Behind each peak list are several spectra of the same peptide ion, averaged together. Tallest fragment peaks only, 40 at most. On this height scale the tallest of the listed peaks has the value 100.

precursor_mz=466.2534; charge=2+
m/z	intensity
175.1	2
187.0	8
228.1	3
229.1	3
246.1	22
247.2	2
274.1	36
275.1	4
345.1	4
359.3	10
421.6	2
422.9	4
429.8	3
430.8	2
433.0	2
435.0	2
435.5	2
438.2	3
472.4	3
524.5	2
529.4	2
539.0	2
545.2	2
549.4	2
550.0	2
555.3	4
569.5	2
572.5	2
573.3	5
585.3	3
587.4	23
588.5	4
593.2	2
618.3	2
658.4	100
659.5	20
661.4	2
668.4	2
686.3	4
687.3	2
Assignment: SWADLIAR (99%)
Mods: none | Bond coverage: 7 of 7 | Protein match: Putative G3BP-like protein (nxt3, O94260) | Residues: 262-269 | Species: Schizosaccharomyces pombe
Interpreted peaks: y1 175.1, y2-H2O 228.1, a2 or y2 246.1, b2 274.1, b3 345.1, y3 359.3, y7^2 422.9, y4 472.4, b5-H2O 555.3, b5 573.3, y5 587.4, y5 M+1 588.5, y6 658.4, y6 M+1 659.5, b6 686.3, b6 M+1 687.3

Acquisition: Material from Schizosaccharomyces pombe was analysed. The fragments were produced by CID. MS2 resolution: low (0.5 m/z tolerance).